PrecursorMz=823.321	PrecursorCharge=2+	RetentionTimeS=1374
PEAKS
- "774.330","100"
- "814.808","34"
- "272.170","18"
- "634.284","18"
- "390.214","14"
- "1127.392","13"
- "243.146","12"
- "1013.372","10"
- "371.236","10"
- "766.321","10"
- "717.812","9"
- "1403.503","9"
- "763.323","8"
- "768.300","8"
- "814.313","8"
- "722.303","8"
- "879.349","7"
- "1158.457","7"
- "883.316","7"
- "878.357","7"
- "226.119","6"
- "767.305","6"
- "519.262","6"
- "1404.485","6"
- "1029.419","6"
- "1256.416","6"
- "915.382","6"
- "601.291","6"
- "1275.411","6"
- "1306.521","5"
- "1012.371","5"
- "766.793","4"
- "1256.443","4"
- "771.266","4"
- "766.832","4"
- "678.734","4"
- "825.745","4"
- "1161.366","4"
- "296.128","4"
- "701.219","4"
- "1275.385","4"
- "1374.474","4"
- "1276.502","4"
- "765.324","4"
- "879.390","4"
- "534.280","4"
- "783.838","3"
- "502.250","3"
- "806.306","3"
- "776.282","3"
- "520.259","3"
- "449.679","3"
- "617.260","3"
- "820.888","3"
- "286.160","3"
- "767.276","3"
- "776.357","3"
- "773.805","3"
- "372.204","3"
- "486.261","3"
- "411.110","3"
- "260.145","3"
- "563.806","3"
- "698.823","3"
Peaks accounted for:
m/z 226.119: b2-NH3
m/z 243.146: b2
m/z 272.170: y2
m/z 371.236: y3
m/z 372.204: b3-H2O
m/z 390.214: b3
m/z 486.261: y4
m/z 519.262: b4
m/z 601.291: y5
m/z 617.260: b5-NH3
m/z 634.284: b5
m/z 678.734: b11-H2O++
m/z 763.323: b6
m/z 768.300: y6
m/z 774.330: precursor-H3PO4++
m/z 814.313: precursor-H2O++
m/z 814.808: precursor-NH3++
m/z 878.357: b7
m/z 883.316: y7
m/z 1012.371: y8
m/z 1029.419: y9-H3PO4
m/z 1127.392: y9
m/z 1158.457: y10-H3PO4
m/z 1256.443: y10
m/z 1275.411: b10
m/z 1276.502: b11-H3PO4
m/z 1374.474: b11
m/z 1403.503: y11
Best hit: NKFEDEDS[Phospho]DDVPR (99%)
Formula: C64H97N18O31P
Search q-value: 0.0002
Precursor neutral mass: 1644.627 Da
Stretches of unproven order: N1-K2, P12-R13

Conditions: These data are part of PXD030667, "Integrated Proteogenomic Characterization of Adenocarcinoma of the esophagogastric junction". Organism of origin: Homo sapiens. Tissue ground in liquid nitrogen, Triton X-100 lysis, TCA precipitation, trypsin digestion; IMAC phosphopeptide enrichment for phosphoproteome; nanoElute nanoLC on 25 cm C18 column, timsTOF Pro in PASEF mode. The digest was prepared with trypsin.